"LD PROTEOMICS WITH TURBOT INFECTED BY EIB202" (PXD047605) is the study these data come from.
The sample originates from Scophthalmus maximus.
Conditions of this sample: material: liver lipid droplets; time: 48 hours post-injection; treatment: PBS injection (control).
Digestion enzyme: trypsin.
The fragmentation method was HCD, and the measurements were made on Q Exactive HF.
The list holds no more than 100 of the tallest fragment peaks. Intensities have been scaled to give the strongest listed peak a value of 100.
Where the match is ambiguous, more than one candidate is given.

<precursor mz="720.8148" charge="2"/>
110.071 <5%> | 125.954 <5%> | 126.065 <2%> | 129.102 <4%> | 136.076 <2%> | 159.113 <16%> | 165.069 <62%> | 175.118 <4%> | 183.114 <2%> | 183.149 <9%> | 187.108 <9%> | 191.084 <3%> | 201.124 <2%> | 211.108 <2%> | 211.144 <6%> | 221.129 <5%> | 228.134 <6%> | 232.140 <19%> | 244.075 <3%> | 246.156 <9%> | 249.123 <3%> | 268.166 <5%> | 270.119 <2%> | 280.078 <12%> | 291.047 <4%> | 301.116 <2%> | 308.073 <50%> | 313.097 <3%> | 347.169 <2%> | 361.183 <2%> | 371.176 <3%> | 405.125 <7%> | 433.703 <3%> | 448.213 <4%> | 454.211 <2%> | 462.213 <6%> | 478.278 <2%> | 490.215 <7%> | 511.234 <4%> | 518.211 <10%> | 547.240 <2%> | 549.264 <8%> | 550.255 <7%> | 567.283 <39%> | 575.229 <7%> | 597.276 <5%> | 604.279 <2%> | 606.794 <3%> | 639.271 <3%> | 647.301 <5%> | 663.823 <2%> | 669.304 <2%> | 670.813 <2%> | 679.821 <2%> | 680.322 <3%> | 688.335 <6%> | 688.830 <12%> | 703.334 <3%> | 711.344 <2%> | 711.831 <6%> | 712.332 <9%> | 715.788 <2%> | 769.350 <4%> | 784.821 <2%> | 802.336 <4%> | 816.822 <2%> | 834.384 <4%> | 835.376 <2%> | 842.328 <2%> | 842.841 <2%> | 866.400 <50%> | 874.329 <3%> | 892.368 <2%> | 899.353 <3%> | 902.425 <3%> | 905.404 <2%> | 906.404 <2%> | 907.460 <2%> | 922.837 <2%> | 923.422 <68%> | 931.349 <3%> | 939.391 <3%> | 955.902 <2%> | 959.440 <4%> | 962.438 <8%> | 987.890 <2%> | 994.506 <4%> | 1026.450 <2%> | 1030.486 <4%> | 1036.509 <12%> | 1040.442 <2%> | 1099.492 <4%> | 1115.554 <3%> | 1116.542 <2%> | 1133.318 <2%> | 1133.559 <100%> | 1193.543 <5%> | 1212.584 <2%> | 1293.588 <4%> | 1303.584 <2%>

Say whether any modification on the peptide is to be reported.
Yes, oxidation on M1 and carbamidomethylation on C2.

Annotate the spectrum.
1133.559 y11
923.422 y9
308.073 b2
866.400 y8
567.283 y11++
232.140 y2
1036.509 y10
280.078 a2
518.211 b4
183.149 internal-PL-CO
712.332 y6
549.264 y5
490.215 a4
575.229 b5
405.125 b3
211.144 internal-PL
462.213 y9++
647.301 y12++
268.166 internal-PLG
175.118 y1
511.234 b5-CH4SO
1293.588 y12
769.350 y7
448.213 y4
433.703 y8++
371.176 internal-C(+57.02)PL
244.075 b2-CH4SO
1115.554 y11-H2O
454.211 b4-CH4SO
1116.542 y11-NH3
906.404 y9-NH3
136.076 immonium Y
547.240 a5
347.169 y3
905.404 y9-H2O
892.368 b8

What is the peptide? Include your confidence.
M(+15.99)C(+57.02)PLGPGYTTDGR [confident]
Further peaks fit a co-eluting peptide: SVLNDSDENM(+15.99)THYYDDAR [z=3] - b2 187.108, y2 246.156, y3 361.183, y5 639.271, y6 802.336, y7 939.391, y8 1040.442